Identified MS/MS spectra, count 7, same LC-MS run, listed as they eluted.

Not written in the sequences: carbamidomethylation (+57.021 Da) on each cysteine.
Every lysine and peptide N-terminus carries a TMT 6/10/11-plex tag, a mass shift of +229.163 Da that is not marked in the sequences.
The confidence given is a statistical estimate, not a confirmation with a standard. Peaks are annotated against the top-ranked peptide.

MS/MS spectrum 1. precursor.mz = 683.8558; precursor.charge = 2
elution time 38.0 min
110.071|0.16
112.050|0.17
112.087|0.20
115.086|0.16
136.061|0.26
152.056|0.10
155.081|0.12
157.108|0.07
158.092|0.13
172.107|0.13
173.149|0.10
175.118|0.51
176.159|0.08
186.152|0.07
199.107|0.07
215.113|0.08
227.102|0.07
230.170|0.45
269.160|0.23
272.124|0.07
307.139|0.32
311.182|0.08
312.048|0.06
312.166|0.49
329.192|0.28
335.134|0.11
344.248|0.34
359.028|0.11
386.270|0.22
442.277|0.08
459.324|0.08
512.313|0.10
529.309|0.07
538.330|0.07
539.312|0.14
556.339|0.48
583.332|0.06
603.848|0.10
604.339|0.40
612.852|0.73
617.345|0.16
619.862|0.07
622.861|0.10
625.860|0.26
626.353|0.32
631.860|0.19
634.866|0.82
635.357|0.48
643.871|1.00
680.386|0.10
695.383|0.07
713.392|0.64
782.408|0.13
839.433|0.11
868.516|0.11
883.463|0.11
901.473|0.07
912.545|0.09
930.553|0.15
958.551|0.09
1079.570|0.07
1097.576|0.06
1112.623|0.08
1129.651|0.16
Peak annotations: y1 +R 175.118, y3 +PG 329.192, y4 +L 442.277, y5 +S 529.309, y7 +PS 713.392, b1 +R 386.270, y1-H2O 157.108, y1-NH3 158.092, y2-NH3 215.113, y3-H2O 311.182, y3-NH3 312.166, y7-H2O 695.383, y8-H3PO4 782.408, y9-H3PO4 883.463, b3-H3PO4 556.339, a2 459.324, parent-H3PO4++ 634.866, int. PSS 272.124, immonium R-NH3 112.087, intact tag 230.170
Top hit: RTS[+79.9663]PSSLPGR (high)

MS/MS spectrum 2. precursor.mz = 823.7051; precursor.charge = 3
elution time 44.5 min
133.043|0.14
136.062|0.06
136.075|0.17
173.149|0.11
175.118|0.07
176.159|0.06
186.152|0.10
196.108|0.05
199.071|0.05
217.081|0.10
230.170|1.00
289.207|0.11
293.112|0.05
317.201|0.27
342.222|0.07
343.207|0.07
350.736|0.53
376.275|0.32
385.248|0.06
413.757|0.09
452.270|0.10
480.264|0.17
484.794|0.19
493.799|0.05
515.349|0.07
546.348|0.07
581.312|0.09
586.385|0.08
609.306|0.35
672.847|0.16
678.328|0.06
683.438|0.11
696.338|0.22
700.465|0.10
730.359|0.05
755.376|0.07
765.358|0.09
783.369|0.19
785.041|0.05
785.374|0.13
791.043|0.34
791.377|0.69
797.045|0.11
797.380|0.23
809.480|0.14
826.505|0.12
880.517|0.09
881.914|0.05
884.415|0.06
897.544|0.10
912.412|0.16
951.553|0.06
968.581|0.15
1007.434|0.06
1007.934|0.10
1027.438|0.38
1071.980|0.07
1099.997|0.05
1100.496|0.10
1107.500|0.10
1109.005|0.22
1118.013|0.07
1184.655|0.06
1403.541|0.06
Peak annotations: y1 +K 376.275, y4 +PAR 700.465, y4++ 350.736, b1 +S 317.201, b2 +Y 480.264, b3 +E 609.306, b4 +S 696.338, b5 +S 783.369, b6 +E 912.412, b7 +D 1027.438, b10 +CSE 1403.541, y2-NH3 515.349, y3-NH3 586.385, y4-NH3 683.438, y4-NH3++ 342.222, y5-H3PO4++ 385.248, y6-H3PO4 826.505, y6-H3PO4++ 413.757, y7-H3PO4 897.544, y8-H3PO4 968.581, y8-H3PO4++ 484.794, y10-H3PO4 1184.655, y11-H3PO4++ 672.847, y12-H3PO4++ 730.359, y15-H3PO4++ 881.914, b4-H2O 678.328, b5-H2O 765.358, a1 289.207, a2 452.270, a3 581.312, a5 755.376, a6 884.415, parent-H3PO4+++ 791.043, int. ES-H2O 199.071, int. ES 217.081, int. YE 293.112, immonium C(cam) 133.043, immonium Y 136.075, intact tag 230.170, parent-H3PO4+++ 13C 791.377
Top hit: SYESSEDCSEAAGS[+79.9663]PARK (high)

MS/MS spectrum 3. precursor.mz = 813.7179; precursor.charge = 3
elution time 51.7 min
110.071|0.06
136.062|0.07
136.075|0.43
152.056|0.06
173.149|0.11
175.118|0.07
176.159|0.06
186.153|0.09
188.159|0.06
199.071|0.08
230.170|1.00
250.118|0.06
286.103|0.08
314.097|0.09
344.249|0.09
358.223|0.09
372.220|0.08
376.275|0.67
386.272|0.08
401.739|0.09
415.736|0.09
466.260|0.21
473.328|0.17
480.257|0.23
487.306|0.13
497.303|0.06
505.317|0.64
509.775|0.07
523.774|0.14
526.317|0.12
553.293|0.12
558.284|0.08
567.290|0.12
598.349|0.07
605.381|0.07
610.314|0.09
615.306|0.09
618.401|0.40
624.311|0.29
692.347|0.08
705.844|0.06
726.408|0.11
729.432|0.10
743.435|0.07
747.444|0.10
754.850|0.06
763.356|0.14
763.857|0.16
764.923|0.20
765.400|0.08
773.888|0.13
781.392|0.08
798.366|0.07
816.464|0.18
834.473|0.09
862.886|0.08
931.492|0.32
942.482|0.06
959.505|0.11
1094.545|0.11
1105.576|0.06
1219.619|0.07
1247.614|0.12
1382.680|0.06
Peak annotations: y1 +K 376.275, y2 +E 505.317, y3 +L 618.401, y4 +E 747.444, b1 +R 386.272, b4 +QTQ 743.435, b4++ 372.220, b5++ +S 415.736, b6 +E 959.505, b6++ 480.257, b7++ +S 523.774, b8++ +S 567.290, b9 +N 1247.614, b9++ 624.311, b10++ +Y 705.844, b11++ +D 763.356, y2-H2O 487.306, y4-H2O 729.432, y5-H3PO4 816.464, y6-H3PO4 931.492, y7-H3PO4 1094.545, b2-NH3 497.303, b3-NH3 598.349, b4-NH3 726.408, b6-NH3 942.482, b8-H2O++ 558.284, b9-H2O++ 615.306, b11-NH3++ 754.850, a9 1219.619, immonium Y 136.075, intact tag 230.170, b11++ 13C 763.857
Top hit: RQTQSESSNYDS[+79.9663]ELEK (high)

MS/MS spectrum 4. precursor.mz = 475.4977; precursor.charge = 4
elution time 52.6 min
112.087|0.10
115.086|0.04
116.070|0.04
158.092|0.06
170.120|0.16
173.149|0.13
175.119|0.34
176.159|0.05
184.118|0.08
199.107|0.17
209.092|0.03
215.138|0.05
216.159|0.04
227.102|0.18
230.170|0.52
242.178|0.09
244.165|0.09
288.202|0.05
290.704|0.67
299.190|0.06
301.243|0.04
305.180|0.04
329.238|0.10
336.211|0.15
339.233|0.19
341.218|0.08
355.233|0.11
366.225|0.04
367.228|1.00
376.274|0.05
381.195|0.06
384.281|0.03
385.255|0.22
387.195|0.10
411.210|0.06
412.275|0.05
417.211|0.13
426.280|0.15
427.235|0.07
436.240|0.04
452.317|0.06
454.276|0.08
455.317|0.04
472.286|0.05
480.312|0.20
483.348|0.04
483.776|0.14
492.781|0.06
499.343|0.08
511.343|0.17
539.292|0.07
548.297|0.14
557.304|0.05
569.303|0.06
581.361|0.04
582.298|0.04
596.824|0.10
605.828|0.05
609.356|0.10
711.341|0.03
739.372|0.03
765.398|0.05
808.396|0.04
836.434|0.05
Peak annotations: y1 +R 175.119, y2 +I 288.202, y3 +P 385.255, b1 +H 367.228, b1++ 184.118, b2 +I 480.312, b3 +E 609.356, b3++ 305.180, y1-NH3 158.092, y4-H3PO4 454.276, y5-H3PO4 569.303, y8-H3PO4++ 427.235, y9-H3PO4++ 483.776, y10-H3PO4++ 548.297, y11-H3PO4++ 596.824, a1 339.233, a2 452.317, a3 581.361, immonium R-NH3 112.087, intact tag 230.170
Top hit: HIEPELAGRDS[+79.9663]PIR (high)

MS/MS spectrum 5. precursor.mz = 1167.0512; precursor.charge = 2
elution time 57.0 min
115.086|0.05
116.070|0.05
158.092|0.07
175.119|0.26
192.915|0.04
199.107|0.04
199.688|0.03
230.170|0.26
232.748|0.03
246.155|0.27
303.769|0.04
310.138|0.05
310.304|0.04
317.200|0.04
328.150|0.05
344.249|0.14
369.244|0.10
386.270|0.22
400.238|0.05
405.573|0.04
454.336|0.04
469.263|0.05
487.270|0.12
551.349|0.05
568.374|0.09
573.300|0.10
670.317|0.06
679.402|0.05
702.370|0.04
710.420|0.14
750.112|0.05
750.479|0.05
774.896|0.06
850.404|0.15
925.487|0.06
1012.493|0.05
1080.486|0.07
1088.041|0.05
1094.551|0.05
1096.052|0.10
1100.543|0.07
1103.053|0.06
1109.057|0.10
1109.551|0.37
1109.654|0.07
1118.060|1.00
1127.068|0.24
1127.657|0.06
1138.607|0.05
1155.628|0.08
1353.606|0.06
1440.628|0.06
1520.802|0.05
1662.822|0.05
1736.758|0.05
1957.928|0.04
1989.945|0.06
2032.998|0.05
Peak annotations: y1 +R 175.119, y2 +A 246.155, y5 +PTE 573.300, y7 +YN 850.404, y9 +TE 1080.486, y12 +SGE 1353.606, y13 +S 1440.628, b1 +R 386.270, y1-NH3 158.092, y6-NH3 670.317, y16-H3PO4 1736.758, b3-H3PO4 568.374, b9-H3PO4 1155.628, b12-H3PO4++ 774.896, b13-H3PO4 1662.822, b16-H3PO4 1989.945, parent-H3PO4++ 1118.060, int. PT 199.107, int. PTE-H2O 310.138, int. PTE 328.150, intact tag 230.170
Top hit: RIS[+79.9663]QVSSGETEYNPTEAR (fairly high)

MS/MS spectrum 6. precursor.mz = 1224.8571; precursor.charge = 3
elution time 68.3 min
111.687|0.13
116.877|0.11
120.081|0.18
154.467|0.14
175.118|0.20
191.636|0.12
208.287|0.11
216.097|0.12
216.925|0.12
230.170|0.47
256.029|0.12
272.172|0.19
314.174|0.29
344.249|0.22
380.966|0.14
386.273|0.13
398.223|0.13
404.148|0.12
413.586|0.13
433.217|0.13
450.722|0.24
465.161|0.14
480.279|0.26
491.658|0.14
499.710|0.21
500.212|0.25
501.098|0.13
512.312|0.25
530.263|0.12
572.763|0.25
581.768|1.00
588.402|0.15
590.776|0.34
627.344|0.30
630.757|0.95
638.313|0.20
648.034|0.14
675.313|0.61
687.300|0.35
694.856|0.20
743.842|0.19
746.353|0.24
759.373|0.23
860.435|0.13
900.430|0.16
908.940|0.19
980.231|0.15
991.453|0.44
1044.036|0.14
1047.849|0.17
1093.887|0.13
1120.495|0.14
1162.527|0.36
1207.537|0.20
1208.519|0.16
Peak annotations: y1 +R 175.118, y4 +GNS 433.217, y7 +GGQ 675.313, y8 +A 746.353, y11 +SSA 991.453, y12 +E 1120.495, y13 +S 1207.537, b1 +R 386.273, b7++ 499.710, b9++ +FD 630.757, b10++ +L 687.300, b11++ +L 743.842, b3-H3PO4 512.312, b4-H3PO4 627.344, b4-H3PO4++ 314.174, b7-H3PO4 900.430, b7-H3PO4++ 450.722, b9-H3PO4 1162.527, b9-H3PO4++ 581.768, b10-H3PO4++ 638.313, b11-H3PO4++ 694.856, b12-H3PO4++ 759.373, int. QS 216.097, int. SDFD 465.161, immonium F 120.081, intact tag 230.170, b7++ 13C 500.212
Top hit: RGS[+79.9663]DASDFDLLETQSACSDTSESSAAGGQGNSR (fairly high)

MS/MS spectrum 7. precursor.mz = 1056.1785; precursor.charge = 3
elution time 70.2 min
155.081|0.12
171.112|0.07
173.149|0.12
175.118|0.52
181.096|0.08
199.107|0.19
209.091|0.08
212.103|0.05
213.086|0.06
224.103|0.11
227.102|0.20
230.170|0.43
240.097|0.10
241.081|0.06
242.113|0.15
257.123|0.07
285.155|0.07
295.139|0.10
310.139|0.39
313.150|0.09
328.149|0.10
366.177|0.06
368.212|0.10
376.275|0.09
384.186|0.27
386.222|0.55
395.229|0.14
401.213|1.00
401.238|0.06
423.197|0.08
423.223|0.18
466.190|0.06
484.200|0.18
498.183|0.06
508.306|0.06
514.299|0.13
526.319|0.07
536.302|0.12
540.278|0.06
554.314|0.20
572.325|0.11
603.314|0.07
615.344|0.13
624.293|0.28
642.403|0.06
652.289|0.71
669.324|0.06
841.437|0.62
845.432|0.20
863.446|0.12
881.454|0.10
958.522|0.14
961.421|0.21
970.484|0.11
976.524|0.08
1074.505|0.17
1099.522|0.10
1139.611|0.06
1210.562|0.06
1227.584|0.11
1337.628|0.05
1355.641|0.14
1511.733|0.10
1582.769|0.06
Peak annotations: y1 +R 175.118, y3 +PE 401.213, y4 +I 514.299, y5 +T 615.344, y7 +PE 841.437, y8 +E 970.484, y9 +E 1099.522, y10 +Q 1227.584, y11 +Q 1355.641, y13 +GV 1511.733, y14 +A 1582.769, b2 +SS[+79.9663] 484.200, b4 +PA 652.289, b7 +PPD 961.421, b8 +L 1074.505, y3-NH3 384.186, y10-NH3 1210.562, y11-H2O 1337.628, y11-H2O++ 669.324, b2-H3PO4 386.222, b2-H2O 466.190, b4-H3PO4 554.314, b7-H3PO4 863.446, b8-H3PO4 976.524, a4 624.293, int. PG 155.081, int. PT-CO 171.112, int. PT-H2O 181.096, int. PT 199.107, int. EP-H2O 209.091, int. PD 213.086, int. PGS-H2O 224.103, int. EP 227.102, int. PGS 242.113, int. QQ 257.123, int. GVQ 285.155, int. PPD 310.139, int. PGSA 313.150, int. PET 328.149, int. PPDL 423.223, intact tag 230.170
Top hit: SS[+79.9663]PAPPDLPTPGSAAGVQQEEPETIPER (fairly high) / S[+79.9663]SPAPPDLPTPGSAAGVQQEEPETIPER (very low)
Positional isomers that this scan does not fully resolve.

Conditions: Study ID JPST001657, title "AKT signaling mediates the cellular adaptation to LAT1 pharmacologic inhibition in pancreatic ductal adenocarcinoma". Species sampled: Homo sapiens. The peptides result from digestion with trypsin. Note that the instrument was Q Exactive.